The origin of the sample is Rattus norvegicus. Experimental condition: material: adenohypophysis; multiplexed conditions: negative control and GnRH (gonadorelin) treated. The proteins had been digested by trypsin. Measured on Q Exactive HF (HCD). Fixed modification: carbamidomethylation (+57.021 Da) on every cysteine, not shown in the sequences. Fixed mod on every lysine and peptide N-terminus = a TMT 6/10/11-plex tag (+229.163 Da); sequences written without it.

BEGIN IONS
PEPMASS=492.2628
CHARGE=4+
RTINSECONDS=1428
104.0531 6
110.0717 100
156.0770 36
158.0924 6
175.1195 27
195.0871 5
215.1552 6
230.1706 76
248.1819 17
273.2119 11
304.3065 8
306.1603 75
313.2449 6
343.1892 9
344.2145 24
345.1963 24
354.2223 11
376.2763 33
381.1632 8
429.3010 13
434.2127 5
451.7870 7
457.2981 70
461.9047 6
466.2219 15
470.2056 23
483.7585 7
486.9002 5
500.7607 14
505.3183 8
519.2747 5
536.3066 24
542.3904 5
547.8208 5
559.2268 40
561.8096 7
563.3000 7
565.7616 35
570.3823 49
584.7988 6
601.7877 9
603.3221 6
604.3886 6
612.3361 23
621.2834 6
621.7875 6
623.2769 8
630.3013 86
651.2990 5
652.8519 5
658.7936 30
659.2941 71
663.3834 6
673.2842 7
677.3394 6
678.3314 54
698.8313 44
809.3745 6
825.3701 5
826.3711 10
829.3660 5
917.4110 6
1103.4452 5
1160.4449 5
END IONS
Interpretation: NIIHGSDSVESAEK and a sodium ion in place of a proton (+21.982 Da), position not fixed by the fragments
Reliability: 90%
Alternatives: none in contention
Explained peaks: 376.2763 is y1 | 505.3183 is y2 | 663.3834 is y4 | 500.7607 is y7^2 | 601.7877 is y9^2 | 630.3013 is y10^2 | 698.8313 is y11^2 | 466.2219 is y11^3 | 344.2145 is b1 | 457.2981 is b2 | 570.3823 is b3 | 354.2223 is b4^2 | 483.7585 is b7^2 | 621.7875 is y10-NH3^2 | 429.3010 is a2 | 542.3904 is a3 | 195.0871 is HG internal | 110.0717 is immonium H | 230.1706 is intact tag